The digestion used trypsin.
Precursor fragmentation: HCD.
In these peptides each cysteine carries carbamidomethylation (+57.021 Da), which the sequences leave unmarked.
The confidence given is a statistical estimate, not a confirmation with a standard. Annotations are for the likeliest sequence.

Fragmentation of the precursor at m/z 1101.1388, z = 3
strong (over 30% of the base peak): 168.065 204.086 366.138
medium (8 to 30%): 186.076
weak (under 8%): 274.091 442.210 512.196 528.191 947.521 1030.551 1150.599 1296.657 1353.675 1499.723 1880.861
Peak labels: -
Candidate peptides: not identified